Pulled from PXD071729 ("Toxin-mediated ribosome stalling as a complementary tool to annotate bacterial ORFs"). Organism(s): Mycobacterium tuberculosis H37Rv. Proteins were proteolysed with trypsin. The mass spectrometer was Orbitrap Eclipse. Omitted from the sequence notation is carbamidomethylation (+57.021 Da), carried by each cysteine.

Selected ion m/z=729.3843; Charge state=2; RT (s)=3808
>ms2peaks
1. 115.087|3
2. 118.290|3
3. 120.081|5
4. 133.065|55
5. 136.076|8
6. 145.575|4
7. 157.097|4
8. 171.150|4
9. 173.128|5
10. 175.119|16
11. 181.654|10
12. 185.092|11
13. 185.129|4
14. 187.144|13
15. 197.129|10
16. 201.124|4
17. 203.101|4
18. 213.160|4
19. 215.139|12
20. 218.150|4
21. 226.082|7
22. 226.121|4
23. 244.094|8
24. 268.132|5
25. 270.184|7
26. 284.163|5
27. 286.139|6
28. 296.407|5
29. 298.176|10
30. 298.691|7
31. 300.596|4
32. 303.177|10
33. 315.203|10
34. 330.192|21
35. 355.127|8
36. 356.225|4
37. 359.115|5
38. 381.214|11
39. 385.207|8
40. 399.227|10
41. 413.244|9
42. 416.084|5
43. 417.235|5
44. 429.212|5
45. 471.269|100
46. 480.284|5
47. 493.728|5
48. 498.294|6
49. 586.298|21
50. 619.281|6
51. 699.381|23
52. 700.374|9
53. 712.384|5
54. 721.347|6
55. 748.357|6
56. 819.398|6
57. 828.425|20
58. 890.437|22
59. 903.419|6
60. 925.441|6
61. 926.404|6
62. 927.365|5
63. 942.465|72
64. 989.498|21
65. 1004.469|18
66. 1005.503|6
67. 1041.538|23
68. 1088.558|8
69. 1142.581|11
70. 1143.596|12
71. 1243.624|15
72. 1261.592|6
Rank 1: ITTTVNELDPAGAR
Probability correct: 99%
Mods: none; Chemical formula: C61H104N18O23; Theoretical neutral mass: 1456.7522 Da; Error: +1.3 ppm; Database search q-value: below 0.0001; Taxon: Mycobacterium tuberculosis; Measured neutral mass: 1456.754 Da; Residues whose order the peaks leave open: I1-T2, P10-A11, G12-A13
Annotated peaks:
173.128 → internal-TV-CO
175.119 → y1
185.092 → internal-TT-H2O
187.144 → a2
197.129 → b2-H2O
201.124 → internal-TV
203.101 → internal-TT
215.139 → b2
226.082 → internal-NE-H2O
226.121 → internal-PAG
244.094 → internal-NE
298.176 → b3-H2O
303.177 → y3
399.227 → b4-H2O
417.235 → b4
471.269 → y5
498.294 → b5-H2O
586.298 → y6
699.381 → y7
828.425 → y8
925.441 → y9-NH3
942.465 → y9
1041.538 → y10
1142.581 → y11
1243.624 → y12